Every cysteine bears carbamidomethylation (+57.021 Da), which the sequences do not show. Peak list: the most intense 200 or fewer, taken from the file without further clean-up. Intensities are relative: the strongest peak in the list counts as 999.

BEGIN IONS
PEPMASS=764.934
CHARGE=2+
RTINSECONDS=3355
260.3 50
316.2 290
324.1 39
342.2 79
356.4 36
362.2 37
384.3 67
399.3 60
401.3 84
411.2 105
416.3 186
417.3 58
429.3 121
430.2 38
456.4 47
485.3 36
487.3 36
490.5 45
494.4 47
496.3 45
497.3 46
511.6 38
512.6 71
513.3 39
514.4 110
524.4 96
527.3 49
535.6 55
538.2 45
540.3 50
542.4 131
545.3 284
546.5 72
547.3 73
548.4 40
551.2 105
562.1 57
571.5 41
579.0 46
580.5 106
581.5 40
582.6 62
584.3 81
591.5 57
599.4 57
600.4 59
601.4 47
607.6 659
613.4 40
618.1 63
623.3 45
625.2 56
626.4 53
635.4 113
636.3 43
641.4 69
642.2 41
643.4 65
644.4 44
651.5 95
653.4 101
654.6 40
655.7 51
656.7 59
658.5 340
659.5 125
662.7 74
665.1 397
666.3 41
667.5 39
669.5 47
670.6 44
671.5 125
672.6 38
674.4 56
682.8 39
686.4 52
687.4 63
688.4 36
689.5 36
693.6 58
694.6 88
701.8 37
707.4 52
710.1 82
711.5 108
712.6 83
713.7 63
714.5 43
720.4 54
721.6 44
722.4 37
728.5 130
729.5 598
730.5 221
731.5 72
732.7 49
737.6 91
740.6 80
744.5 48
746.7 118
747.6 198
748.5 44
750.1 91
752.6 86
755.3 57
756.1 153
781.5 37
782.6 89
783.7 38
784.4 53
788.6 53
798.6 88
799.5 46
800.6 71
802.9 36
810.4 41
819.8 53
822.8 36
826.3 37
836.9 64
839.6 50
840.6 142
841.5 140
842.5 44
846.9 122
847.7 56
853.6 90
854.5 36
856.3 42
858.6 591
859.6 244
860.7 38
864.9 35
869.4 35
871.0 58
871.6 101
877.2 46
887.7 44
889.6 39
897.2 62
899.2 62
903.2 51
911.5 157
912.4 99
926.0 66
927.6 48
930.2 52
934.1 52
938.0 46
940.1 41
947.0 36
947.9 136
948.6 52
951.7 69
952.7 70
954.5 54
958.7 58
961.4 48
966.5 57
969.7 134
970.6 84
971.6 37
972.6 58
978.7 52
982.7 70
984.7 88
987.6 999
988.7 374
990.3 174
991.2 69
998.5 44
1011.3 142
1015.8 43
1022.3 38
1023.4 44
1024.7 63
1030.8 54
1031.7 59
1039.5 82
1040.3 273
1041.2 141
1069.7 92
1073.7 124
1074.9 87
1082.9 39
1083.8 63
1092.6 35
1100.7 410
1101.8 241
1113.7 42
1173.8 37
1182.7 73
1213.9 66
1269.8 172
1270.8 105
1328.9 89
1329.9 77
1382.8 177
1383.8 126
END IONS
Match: SLDLLEEAIERIK
Confidence in the match: very high
Modifications: none
Formula: C67H117N17O23
Calculated monoisotopic mass: 1527.8508 Da
Cleavages seen: 11 of 12
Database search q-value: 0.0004
Organism: Bacillus subtilis
Precursor neutral mass: 1527.853 Da
Specificity: one end was not made by the enzyme
Order not shown by the fragments: S1-L2
Interpreted peaks: [(260.3, "y2"), (416.3, "y3"), (545.3, "y4"), (658.5, "y5"), (729.5, "y6"), (858.6, "y7"), (987.6, "y8"), (1100.7, "y9"), (607.6, "y10²⁺"), (1328.9, "y11"), (665.1, "y11²⁺"), (316.2, "b3"), (429.3, "b4"), (542.4, "b5"), (671.5, "b6"), (871.6, "b8"), (984.7, "b9"), (1113.7, "b10"), (1269.8, "b11"), (1382.8, "b12"), (399.3, "y3-NH3"), (641.4, "y5-NH3"), (711.5, "y6-H2O"), (411.2, "b4-H2O"), (524.4, "b5-H2O"), (653.4, "b6-H2O"), (853.6, "b8-H2O"), (401.3, "a4"), (514.4, "a5"), (756.1, "p-H2O²⁺"), (417.3, "y3 M+1"), (430.2, "b4 M+1"), (546.5, "y4 M+1"), (659.5, "y5 M+1"), (672.6, "b6 M+1"), (730.5, "y6 M+1"), (854.5, "b8-H2O M+1"), (859.6, "y7 M+1"), (988.7, "y8 M+1"), (1101.8, "y9 M+1"), (1270.8, "b11 M+1"), (1329.9, "y11 M+1"), (1383.8, "b12 M+1")]

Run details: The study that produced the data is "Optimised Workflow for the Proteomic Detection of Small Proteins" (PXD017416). The sample comes from Bacillus subtilis subsp. subtilis str. 168. Conditions of this sample: strain: 168 trp+; material: cells (intracellular proteins); extract: Lys-C digest; method: LTQ Orbitrap Elite, CID. Fragmentation: CID. Low-resolution MS/MS; allow 0.5 m/z on fragment masses.